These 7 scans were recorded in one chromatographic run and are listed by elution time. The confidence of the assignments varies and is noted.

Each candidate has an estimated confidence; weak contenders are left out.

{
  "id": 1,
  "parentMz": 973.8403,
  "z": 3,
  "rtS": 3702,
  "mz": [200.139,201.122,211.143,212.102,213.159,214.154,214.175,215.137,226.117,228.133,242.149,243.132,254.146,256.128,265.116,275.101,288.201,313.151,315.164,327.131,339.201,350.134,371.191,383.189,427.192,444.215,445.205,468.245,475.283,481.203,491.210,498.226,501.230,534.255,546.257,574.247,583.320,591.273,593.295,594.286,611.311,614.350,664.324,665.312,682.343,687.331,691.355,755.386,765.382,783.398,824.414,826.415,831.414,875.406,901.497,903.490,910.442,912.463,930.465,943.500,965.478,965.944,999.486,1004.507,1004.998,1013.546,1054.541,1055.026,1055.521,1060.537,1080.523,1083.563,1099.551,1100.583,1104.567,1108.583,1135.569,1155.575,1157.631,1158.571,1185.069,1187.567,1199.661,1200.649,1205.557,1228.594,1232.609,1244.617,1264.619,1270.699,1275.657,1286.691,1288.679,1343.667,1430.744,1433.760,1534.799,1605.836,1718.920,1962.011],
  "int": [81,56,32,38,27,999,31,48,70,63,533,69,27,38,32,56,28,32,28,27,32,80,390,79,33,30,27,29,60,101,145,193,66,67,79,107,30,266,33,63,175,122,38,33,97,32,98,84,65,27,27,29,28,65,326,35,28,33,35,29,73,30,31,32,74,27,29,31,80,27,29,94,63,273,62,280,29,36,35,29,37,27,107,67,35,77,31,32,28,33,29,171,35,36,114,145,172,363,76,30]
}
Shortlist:
1. (cam)-ALEYGLPASGNAIATFSVQAPISEEAKK (moderate, 70%)
Matched peaks: 200.139 -> AK internal; 201.122 -> IS internal; 211.143 -> LP internal; 214.154 -> a2; 215.137 -> LE-CO internal; 228.133 -> VQ internal; 242.149 -> b2; 243.132 -> LE internal; 256.128 -> PAS internal; 313.151 -> PASG internal; 315.164 -> SVQ internal; 339.201 -> GLPA internal; 350.134 -> EYG internal; 371.191 -> b3; 427.192 -> PASGN internal; 475.283 -> y4; 498.226 -> PASGNA internal; 534.255 -> b4; 591.273 -> b5; 691.355 -> y6; 783.398 -> b7-H2O; 901.497 -> y8; 943.500 -> y18-H2O++; 1083.563 -> y10-NH3; 1099.551 -> y22-H2O++; 1100.583 -> y10; 1108.583 -> y22++; 1199.661 -> y11; 1286.691 -> y12; 1433.760 -> y13; 1534.799 -> y14; 1605.836 -> y15; 1718.920 -> y16

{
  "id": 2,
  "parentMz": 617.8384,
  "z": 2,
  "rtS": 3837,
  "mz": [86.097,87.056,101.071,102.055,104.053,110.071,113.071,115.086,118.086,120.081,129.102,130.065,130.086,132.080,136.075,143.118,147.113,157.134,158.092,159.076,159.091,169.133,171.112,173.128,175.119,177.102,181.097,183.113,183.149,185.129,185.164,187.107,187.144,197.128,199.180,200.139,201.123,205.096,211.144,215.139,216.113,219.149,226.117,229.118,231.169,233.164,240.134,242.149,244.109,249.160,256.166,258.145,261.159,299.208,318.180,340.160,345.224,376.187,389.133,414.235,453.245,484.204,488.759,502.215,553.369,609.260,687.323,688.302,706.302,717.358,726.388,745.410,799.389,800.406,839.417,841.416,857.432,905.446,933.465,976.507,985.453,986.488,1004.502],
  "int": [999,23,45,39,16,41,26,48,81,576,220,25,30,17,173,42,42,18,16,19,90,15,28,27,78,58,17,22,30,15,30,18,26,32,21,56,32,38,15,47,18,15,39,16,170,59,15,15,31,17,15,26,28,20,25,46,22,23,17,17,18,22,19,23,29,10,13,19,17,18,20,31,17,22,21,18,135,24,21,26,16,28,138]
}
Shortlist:
1. AKVN(deam)GDTLGFLV (very high, 98%)
Matched peaks: 86.097 -> immonium L/I; 118.086 -> y1; 120.081 -> immonium F; 143.118 -> LG-CO internal; 171.112 -> LG internal; 177.102 -> GF-CO internal; 183.113 -> b2-NH3; 187.144 -> TL-CO internal; 197.128 -> TL-H2O internal; 200.139 -> b2; 205.096 -> GF internal; 215.139 -> TL internal; 231.169 -> y2; 233.164 -> FL-CO internal; 261.159 -> FL internal; 299.208 -> b3; 318.180 -> LGF internal; 414.235 -> b4; 453.245 -> b5-H2O; 687.323 -> b7; 800.406 -> b8; 839.417 -> b9-H2O; 857.432 -> b9; 976.507 -> a10; 986.488 -> b10-H2O; 1004.502 -> b10

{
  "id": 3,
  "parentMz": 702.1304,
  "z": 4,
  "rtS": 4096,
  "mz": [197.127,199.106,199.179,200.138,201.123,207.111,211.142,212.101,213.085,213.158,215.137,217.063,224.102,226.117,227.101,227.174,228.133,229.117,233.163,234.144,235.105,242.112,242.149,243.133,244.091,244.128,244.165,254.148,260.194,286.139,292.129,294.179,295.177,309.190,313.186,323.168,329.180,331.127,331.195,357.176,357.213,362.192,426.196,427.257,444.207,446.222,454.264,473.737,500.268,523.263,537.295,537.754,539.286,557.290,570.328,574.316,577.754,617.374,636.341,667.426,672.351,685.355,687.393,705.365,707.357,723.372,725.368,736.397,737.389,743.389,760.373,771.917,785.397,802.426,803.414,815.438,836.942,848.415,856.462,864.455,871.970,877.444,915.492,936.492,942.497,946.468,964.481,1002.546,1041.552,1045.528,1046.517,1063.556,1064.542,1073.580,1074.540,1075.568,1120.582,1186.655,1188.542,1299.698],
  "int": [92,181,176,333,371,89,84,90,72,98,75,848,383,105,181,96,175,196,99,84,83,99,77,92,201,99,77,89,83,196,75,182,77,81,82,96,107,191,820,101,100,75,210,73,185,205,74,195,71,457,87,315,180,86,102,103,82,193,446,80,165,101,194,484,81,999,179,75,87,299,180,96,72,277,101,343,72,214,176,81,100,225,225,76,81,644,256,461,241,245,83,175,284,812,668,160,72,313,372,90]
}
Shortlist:
1. (cam)-ITHNLSPGSVISAGDLLASLDLKDPSK (low, 40%)
2. ITH(cam)NLSPGSVISAGDLLASLDLKDPSK (very low, 35%)
Same sequence; the site is what is uncertain.
Matched peaks (best match): 199.179 -> LL-CO internal; 200.138 -> NL-CO internal; 201.123 -> LS internal; 213.085 -> DP internal; 213.158 -> VI internal; 224.102 -> SPG-H2O internal; 227.174 -> LL internal; 228.133 -> NL internal; 229.117 -> DL internal; 234.144 -> y2; 242.112 -> SPG internal; 244.091 -> AGD internal; 244.128 -> KD internal; 244.165 -> a2; 254.148 -> b2-H2O; 286.139 -> GDL internal; 313.186 -> y3-H2O; 329.180 -> ISAG internal; 331.195 -> y3; 357.176 -> AGDL internal; 357.213 -> DLK internal; 362.192 -> b6++; 446.222 -> y4; 454.264 -> LKDP internal; 473.737 -> b9-H2O++; 523.263 -> b4; 537.295 -> y10++; 557.290 -> y5-NH3; 574.316 -> y5; 636.341 -> b5; 687.393 -> y6; 705.365 -> b6-H2O; 723.372 -> b6; 736.397 -> y14++; 771.917 -> y15++; 785.397 -> y7-NH3; 802.426 -> y7; 803.414 -> b7-NH3; 815.438 -> y16++; 871.970 -> y17++; 877.444 -> b8; 915.492 -> y8; 946.468 -> b9-H2O; 964.481 -> b9; 1002.546 -> y9; 1045.528 -> b10-H2O; 1046.517 -> b10-NH3; 1063.556 -> b10; 1073.580 -> y10; 1186.655 -> y11

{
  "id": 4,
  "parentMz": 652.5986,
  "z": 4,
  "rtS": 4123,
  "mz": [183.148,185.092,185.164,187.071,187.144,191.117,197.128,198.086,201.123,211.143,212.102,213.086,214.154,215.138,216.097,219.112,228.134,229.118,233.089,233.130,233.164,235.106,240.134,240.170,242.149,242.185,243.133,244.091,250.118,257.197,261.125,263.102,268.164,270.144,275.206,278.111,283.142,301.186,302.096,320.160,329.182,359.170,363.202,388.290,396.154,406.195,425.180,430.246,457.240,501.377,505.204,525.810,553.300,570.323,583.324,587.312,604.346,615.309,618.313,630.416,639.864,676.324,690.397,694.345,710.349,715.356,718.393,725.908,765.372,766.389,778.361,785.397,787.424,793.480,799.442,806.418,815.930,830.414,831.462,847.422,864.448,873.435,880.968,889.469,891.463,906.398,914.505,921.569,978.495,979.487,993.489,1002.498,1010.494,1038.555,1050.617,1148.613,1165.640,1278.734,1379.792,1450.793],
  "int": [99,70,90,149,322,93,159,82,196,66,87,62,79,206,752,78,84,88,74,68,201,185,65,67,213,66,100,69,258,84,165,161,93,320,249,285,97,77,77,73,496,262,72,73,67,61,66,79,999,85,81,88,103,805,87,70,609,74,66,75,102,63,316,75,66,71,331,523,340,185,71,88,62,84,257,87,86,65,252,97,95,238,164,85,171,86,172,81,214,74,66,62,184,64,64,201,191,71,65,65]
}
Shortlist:
1. (cam)-TGIQIYNYFATLDEKYEILKK (moderate, 75%)
Matched peaks: 187.144 -> TL-CO internal; 191.117 -> FA-CO internal; 197.128 -> TL-H2O internal; 198.086 -> b2-H2O; 201.123 -> LD-CO internal; 214.154 -> IQ-CO internal; 215.138 -> TL internal; 216.097 -> b2; 219.112 -> FA internal; 229.118 -> LD internal; 242.149 -> IQ internal; 242.185 -> LK internal; 243.133 -> EI internal; 250.118 -> YN-CO internal; 257.197 -> y2-H2O; 275.206 -> y2; 278.111 -> YN internal; 301.186 -> a3; 320.160 -> FAT internal; 329.182 -> b3; 388.290 -> y3; 406.195 -> YEI internal; 425.180 -> NYF internal; 457.240 -> b4; 501.377 -> y4; 525.810 -> y8++; 553.300 -> b5-NH3; 570.323 -> b5; 583.324 -> y9++; 630.416 -> y5; 639.864 -> y10++; 690.397 -> y11++; 725.908 -> y12++; 793.480 -> y6; 799.442 -> y13++; 830.414 -> b7-NH3; 847.422 -> b7; 880.968 -> y14++; 921.569 -> y7; 1010.494 -> b8; 1050.617 -> y8; 1148.613 -> y9-NH3; 1165.640 -> y9; 1278.734 -> y10; 1379.792 -> y11; 1450.793 -> y12

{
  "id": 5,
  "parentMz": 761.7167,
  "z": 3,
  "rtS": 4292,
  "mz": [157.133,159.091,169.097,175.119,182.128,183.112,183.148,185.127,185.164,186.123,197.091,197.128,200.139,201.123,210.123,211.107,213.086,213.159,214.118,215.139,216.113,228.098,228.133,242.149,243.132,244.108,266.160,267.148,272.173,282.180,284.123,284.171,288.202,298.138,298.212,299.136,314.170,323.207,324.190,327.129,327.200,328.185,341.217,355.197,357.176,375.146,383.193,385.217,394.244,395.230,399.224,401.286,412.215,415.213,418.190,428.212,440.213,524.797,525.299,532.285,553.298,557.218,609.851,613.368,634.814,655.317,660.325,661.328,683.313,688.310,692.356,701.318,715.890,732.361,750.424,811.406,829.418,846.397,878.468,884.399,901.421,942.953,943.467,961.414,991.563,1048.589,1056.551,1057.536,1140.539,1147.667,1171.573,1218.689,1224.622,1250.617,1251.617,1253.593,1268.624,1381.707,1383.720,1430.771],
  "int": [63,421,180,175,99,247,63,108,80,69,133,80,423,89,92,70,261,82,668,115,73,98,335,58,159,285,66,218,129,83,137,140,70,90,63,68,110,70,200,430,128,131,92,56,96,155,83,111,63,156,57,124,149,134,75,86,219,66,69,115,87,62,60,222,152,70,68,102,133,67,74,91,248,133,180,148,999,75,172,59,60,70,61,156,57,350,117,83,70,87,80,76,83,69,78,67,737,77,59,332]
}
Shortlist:
1. VNLEAMGWLPDNLPAEFTHK selected as M+1 (very high, 99%)
Matched peaks: 159.091 -> immonium W; 186.123 -> a2; 197.091 -> b2-NH3; 214.118 -> b2; 266.160 -> y2-H2O; 282.180 -> LPA internal; 284.171 -> y2; 298.138 -> PAE internal; 314.170 -> LEA internal; 327.129 -> PDN internal; 327.200 -> b3; 357.176 -> NLE internal; 375.146 -> MGW internal; 385.217 -> y3; 415.213 -> y7++; 428.212 -> NLEA internal; 440.213 -> LPDN internal; 532.285 -> y4; 634.814 -> y11++; 661.328 -> y5; 683.313 -> PAEFTH internal; 732.361 -> y6; 811.406 -> y7-H2O; 829.418 -> y7; 884.399 -> b8-NH3; 901.421 -> b8; 1056.551 -> y9; 1171.573 -> y10; 1250.617 -> y11-H2O; 1251.617 -> y11-H2O isotope; 1268.624 -> y11; 1381.707 -> y12

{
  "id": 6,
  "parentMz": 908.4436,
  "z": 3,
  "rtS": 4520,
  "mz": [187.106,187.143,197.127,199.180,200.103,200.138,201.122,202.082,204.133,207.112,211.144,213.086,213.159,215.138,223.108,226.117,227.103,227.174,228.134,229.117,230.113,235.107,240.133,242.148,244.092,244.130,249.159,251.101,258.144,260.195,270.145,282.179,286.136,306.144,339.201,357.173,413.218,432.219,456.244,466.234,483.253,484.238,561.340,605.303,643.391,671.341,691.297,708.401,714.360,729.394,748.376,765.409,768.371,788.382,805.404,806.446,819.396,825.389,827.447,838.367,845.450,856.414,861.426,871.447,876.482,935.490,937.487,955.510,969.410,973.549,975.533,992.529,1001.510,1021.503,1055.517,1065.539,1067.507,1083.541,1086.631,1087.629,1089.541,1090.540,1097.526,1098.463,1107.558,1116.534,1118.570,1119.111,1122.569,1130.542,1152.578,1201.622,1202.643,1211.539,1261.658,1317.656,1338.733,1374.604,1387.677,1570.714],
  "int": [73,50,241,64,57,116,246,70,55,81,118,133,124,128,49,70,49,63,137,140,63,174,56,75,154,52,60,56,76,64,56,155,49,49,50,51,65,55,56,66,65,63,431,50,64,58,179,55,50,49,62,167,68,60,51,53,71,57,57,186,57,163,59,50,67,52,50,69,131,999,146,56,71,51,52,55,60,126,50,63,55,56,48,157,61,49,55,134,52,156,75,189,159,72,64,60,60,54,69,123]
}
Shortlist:
1. YKQNAYSALLPVYIEMFGSDEGAR selected as M+1 (high, 90%)
Matched peaks: 432.219 -> y4; 605.303 -> b5; 691.297 -> y7; 768.371 -> b6; 838.367 -> y8; 969.410 -> y9; 1021.503 -> b9-H2O; 1098.463 -> y10; 1211.539 -> y11; 1374.604 -> y12; 1570.714 -> y14

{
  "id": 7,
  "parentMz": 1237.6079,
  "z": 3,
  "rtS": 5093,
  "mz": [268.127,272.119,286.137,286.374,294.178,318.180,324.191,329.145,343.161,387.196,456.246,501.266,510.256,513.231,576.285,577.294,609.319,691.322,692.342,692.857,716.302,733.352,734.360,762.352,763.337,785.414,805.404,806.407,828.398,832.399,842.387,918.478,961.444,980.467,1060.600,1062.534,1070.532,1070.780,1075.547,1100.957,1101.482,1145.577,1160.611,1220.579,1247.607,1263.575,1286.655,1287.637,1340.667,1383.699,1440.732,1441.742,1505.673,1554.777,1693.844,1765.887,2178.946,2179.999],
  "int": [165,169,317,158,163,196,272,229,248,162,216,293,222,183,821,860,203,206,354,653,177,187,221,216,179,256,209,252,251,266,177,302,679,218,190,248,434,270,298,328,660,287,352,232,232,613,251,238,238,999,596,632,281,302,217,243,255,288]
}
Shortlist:
1. ENTTN(deam)SLVM(ox)LQPTLLSYSFNGPPEAALLDSESVR (very low, 30%)
2. EN(deam)TTNSLVM(ox)LQPTLLSYSFNGPPEAALLDSESVR (very low, 25%)
Matched peaks (best match): 577.294 -> y5; 805.404 -> y7; 842.387 -> b8-H2O; 1286.655 -> y12; 1287.637 -> y24-NH3++; 1383.699 -> y13; 1440.732 -> y14; 1441.742 -> y14 isotope; 1554.777 -> y15

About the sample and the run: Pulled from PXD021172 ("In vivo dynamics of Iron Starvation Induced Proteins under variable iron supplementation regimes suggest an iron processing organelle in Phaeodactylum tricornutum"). Organism: Phaeodactylum tricornutum. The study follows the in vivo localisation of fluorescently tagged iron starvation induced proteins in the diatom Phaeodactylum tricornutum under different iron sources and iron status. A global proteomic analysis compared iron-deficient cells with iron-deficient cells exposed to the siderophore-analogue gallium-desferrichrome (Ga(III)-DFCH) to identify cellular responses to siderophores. Recorded for this sample: material: cells. Proteins were cut into peptides with trypsin. MS instrument: Q Exactive Plus.